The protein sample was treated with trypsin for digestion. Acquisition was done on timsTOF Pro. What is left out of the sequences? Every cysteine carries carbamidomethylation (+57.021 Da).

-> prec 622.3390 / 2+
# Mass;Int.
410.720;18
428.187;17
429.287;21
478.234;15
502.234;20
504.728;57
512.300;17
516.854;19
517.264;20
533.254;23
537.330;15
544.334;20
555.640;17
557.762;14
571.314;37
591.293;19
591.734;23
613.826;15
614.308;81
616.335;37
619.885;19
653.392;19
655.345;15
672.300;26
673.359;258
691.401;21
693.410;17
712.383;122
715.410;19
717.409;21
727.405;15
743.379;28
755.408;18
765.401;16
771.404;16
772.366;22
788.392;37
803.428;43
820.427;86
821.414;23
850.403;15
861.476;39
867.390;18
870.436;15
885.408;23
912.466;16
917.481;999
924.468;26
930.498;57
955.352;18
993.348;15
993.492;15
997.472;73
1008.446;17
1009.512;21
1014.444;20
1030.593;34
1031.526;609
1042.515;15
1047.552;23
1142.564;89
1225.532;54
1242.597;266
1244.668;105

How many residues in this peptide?
Its length is 13 residues.

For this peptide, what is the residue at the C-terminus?
It is lysine (K).

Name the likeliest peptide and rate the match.
LVNPFGGQGGAVK
Probability correct: 99%

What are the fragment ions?
y9 2+: 410.720
b5: 571.314
precursor-NH3 2+: 613.826
y7: 616.335
y8: 673.359
y9: 820.427
b9: 870.436
y10: 917.481
y11: 1031.526

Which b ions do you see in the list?
b5 and b9.

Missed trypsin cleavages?
None were missed.